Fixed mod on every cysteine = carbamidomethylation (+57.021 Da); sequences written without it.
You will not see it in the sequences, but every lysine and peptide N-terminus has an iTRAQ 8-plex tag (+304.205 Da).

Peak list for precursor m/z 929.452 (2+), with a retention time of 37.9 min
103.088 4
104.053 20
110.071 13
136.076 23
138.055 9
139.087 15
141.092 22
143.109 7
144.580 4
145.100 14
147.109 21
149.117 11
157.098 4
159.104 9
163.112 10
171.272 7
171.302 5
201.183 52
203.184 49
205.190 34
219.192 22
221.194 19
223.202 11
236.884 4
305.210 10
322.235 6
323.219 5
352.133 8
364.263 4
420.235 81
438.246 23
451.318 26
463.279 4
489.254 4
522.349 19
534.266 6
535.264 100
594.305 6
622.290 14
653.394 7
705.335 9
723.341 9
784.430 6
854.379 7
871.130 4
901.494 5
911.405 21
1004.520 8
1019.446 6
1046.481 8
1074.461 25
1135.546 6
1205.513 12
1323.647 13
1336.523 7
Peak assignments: y1 +K at 451.318, y2 +A at 522.349, y3 +M at 653.394, y4 +M at 784.430, y6 +GY at 1004.520, y7 +M at 1135.546, y9 +ST at 1323.647, b1 +D at 420.235, b2 +N[Deamidated] at 535.264, b3 +S at 622.290, b4 +T at 723.341, b5 +M at 854.379, b6 +G at 911.405, b7 +Y at 1074.461, b8 +M at 1205.513, b9 +M at 1336.523, b4-H2O at 705.335, a3 at 594.305, internal-MGY at 352.133, imm. M at 104.053, imm. Y at 136.076, cleaved tag at 305.210
Top hit: DN[Deamidated]STMGYMMAK (confident, 99%)
Modifications: deamidation on N2
Formula: C64[13C]14H128N18[15N]2O25S3
Monoisotopic mass: 1856.8932 Da
Matched intensity: 51%
Bond coverage: 10 of 10
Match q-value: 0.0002
Neutral mass: 1856.889 Da
Residues the ladder does not order: none

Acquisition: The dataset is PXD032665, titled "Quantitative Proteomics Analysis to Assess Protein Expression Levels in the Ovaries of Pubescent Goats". The biological source of the sample is Capra hircus. The sample: strain: Anhui white goat; material: ovary; itraq mix: prepubertal and pubertal ovaries. Enzyme: trypsin. Source instrument: Q Exactive HF.